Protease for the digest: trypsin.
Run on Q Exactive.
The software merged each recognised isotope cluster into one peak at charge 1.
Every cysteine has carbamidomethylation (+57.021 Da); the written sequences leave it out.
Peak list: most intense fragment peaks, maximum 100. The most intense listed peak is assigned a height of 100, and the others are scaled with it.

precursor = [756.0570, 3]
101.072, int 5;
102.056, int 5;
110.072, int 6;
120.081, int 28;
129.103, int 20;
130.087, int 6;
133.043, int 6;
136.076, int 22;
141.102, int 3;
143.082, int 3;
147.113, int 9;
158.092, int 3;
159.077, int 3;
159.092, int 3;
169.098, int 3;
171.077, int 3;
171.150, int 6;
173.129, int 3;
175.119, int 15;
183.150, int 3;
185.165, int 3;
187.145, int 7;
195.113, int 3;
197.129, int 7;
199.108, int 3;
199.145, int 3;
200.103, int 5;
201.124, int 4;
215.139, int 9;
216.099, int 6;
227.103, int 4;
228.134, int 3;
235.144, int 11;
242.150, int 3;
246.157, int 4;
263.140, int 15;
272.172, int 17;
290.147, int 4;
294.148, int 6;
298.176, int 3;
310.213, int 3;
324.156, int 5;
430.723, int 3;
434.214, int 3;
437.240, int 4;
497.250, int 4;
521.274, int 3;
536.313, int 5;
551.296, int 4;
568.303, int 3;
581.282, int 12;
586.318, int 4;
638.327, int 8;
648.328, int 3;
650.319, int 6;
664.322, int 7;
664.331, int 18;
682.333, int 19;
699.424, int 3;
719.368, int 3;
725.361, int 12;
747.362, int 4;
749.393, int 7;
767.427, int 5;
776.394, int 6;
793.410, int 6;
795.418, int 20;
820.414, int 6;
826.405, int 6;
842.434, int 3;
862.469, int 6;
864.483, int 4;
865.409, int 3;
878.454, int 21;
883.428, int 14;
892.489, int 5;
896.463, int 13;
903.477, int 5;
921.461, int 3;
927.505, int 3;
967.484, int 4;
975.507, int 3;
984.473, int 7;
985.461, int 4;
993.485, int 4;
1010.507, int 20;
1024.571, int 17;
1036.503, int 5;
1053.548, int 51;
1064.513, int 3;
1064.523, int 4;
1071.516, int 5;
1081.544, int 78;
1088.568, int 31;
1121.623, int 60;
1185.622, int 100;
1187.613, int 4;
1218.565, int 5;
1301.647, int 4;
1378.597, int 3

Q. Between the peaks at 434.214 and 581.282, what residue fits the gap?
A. Here the gap is 147.068, a match for phenylalanine (F) with its residue mass of 147.068.

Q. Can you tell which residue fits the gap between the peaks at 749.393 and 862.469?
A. A residue mass of 113.084, that of leucine or isoleucine (L/I), matches the observed gap of 113.076.

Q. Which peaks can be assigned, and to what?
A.
- 147.113: y1
- 294.148: y2
- 521.274: y4
- 650.319: y5
- 749.393: y6
- 862.469: y7
- 1088.568: y9
- 1185.622: y10
- 434.214: b4
- 581.282: b5
- 682.333: b6
- 795.418: b7
- 896.463: b8
- 1010.507: b9
- 1081.544: b10
- 638.327: b12^2
- 129.103: y1-H2O
- 130.087: y1-NH3
- 586.318: y5-CH4SO
- 1024.571: y9-CH4SO
- 1121.623: y10-CH4SO
- 664.322: b6-H2O
- 878.454: b8-H2O
- 993.485: b9-NH3
- 497.250: b9-NH3^2
- 1064.513: b10-NH3
- 767.427: a7
- 1053.548: a10
- 141.102: internal AP-CO
- 169.098: internal AP
- 187.145: internal TL-CO
- 195.113: internal PP
- 197.129: internal TL-H2O
- 199.108: internal PE-CO
- 215.139: internal TL
- 216.099: internal TN
- 227.103: internal PE
- 228.134: internal QV
- 324.156: internal PPE
- 437.240: internal PPEL
- 536.313: internal PPELV
- 568.303: internal PELVE
- 101.072: immonium Q
- 102.056: immonium E
- 120.081: immonium F
- 136.076: immonium Y

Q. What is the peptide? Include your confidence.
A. RGGYFTLTNAPPELVEQVM[Oxidation]K
Probability correct: 99%
Close rivals: none in contention

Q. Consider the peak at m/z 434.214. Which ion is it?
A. m/z 434.214: b4, the first 4 residues (RGGY), charge 1+.

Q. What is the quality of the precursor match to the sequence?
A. With a calculated m/z of 756.0561, the error comes to +1.2 ppm.

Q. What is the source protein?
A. Alanine aminotransferase, putative (TB927.1.3950, Q4GYI2), residues 390 to 409.